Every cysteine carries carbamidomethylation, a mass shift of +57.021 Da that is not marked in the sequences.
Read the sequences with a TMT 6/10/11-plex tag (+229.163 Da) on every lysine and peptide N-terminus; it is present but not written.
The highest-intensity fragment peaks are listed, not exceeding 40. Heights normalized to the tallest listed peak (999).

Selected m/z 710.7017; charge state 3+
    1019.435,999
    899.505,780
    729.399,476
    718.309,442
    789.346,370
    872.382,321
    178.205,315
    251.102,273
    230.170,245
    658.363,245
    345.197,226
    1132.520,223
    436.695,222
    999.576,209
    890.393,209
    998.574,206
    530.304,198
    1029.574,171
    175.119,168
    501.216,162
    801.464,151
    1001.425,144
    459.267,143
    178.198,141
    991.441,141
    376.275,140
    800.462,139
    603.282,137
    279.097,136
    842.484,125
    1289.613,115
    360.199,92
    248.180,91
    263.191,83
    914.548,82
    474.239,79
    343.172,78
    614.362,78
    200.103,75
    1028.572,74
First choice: N[+0.9840]EEDATELVGLAQAVNAR
ID confidence: confident, 99%
Elemental formula: C86[13C]4H149N24[15N]O34
Monoisotopic mass: 2129.0803 Da
Precursor error: +1.4 ppm
Cleavages seen: 16 of 17
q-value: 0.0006
Residues whose order the peaks leave open: N16-A17
Interpreted peaks: 1019.435 [b7]; 899.505 [y9]; 729.399 [y7]; 718.309 [b4]; 789.346 [b5]; 872.382 [b6-H2O]; 230.170 [tag ion]; 658.363 [y6]; 345.197 [b1]; 1132.520 [b8]; 999.576 [y10 M+1]; 890.393 [b6]; 998.574 [y10]; 530.304 [y5]; 175.119 [y1]; 1001.425 [b7-H2O]; 459.267 [y4]; 991.441 [a7]; 603.282 [b3]; 842.484 [y8]; 360.199 [y3]; 474.239 [b2]; 343.172 [y3-NH3]; 200.103 [internal-AQ]

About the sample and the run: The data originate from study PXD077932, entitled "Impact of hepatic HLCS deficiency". Organism(s): Mus musculus. Experimental condition: run type: fraction series; material: liver; genotype: Hlcs floxed; time: 24 h fasted; tmt mix: eGFP-injected control and iCre-injected Hlcs liver knockout; fraction: 24. Proteins were digested with trypsin. MS/MS on Orbitrap Fusion Lumos, fragmentation by HCD.